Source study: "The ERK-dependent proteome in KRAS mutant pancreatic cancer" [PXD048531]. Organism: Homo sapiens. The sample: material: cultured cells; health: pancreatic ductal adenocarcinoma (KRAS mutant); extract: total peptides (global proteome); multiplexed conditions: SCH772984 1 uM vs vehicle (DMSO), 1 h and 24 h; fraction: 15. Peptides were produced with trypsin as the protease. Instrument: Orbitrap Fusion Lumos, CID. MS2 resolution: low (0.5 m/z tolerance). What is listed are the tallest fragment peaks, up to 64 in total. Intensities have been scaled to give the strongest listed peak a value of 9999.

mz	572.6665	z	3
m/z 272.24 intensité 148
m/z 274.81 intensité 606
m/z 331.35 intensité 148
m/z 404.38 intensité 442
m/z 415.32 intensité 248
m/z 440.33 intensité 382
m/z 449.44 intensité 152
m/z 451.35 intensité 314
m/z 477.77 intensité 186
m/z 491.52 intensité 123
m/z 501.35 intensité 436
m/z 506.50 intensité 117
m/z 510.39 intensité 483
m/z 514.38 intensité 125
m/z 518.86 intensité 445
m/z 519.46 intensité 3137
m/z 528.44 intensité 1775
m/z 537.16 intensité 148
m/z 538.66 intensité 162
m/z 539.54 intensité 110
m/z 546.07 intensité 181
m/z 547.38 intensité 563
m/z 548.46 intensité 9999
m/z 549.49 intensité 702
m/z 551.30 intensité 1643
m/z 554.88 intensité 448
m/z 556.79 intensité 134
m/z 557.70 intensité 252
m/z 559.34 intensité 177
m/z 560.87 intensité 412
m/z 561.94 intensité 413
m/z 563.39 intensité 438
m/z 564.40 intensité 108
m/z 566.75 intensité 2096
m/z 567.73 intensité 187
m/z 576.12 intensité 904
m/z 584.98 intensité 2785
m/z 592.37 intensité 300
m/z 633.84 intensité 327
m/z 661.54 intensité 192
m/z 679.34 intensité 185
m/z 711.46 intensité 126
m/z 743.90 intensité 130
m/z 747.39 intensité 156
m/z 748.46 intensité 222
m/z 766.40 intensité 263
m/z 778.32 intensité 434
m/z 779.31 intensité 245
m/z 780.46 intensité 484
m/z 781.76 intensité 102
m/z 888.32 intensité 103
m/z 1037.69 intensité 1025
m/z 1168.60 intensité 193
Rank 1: [TMTpro]-VSTSSMGTLPK[TMTpro], almost certain
Modifications: a TMTpro tag on the N-terminus and a TMTpro tag on K11
Elemental formula: C62[13C]14H132N14[15N]4O23S
Precursor error: -0.5 ppm
Cleavages seen: 7 of 10
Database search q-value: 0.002
Protein: Hydroxymethylglutaryl-CoA lyase, mitochondrial (HMGCL, P35914)
Observed mass: 1714.978 Da
Fragment ions: 274.81 (y2++); 404.38 (b1); 440.33 (b6-H2O++); 451.35 (y1); 510.39 (y7-H2O++); 519.46 (y7++); 528.44 (b8++); 548.46 (y2); 549.49 (y2 13C); 566.75 (parent-H2O+++); 576.12 (b9-H2O++); 584.98 (b9++); 592.37 (b3); 748.46 (b5-H2O); 766.40 (b5); 1037.69 (y7)